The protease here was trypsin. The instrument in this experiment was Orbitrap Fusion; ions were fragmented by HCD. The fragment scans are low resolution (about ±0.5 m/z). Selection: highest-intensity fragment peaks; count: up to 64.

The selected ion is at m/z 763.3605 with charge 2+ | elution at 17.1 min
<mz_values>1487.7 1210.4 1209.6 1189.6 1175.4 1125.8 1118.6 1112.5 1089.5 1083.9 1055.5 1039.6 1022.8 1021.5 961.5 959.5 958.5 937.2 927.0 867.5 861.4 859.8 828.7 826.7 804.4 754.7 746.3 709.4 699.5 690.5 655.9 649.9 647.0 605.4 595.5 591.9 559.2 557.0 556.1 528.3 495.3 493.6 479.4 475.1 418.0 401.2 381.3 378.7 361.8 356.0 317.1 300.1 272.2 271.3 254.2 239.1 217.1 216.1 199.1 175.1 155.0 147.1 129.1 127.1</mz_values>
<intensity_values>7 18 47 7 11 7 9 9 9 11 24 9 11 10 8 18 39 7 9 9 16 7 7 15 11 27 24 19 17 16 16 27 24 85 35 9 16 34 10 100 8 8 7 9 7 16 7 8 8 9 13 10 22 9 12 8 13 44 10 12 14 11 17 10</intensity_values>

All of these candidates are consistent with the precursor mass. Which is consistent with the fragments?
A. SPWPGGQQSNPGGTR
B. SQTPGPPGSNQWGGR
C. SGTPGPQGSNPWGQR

Answer: B (SQTPGPPGSNQWGGR).

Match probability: 99%
Fragment matches:
y10++ 528.3
y12++ 605.4
y12 1209.6
b2 216.1
y9 958.5
y11++ 557.0
precursor-H2O++ 754.7
y10 1055.5
y9 iso1 959.5
y13++ 655.9
y8 861.4
b3 317.1
y1 175.1
y7 804.4
b2-NH3 199.1
b3-NH3 300.1
y11 1112.5